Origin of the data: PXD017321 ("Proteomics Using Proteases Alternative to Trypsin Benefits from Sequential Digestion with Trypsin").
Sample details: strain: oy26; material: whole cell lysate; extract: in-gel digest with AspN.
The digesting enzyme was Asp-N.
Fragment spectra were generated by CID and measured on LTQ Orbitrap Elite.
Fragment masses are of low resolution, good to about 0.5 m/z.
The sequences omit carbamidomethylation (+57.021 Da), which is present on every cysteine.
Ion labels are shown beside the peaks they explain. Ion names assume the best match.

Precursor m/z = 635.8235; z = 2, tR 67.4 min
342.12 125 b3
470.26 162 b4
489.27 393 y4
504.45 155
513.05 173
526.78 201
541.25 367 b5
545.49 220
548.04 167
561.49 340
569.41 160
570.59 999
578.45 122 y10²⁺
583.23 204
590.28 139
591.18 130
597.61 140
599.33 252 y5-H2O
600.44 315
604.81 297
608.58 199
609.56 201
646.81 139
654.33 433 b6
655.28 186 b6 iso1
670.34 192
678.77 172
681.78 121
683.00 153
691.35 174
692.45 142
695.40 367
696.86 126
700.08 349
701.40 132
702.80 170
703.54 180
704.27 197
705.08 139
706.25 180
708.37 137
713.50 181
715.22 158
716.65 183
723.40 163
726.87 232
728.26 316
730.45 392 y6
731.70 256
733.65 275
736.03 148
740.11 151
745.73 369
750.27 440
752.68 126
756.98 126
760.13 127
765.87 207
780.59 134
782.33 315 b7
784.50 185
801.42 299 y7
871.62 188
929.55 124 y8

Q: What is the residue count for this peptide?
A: The peptide has 11 residues.

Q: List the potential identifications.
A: DPEQALQRNSL
How sure: very high

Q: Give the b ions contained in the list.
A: b3, b4, b5, b6 and b7.

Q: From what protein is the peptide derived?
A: Uncharacterized membrane protein C3B8.06 (SPBC3B8.06, O59714), residues 138 to 148.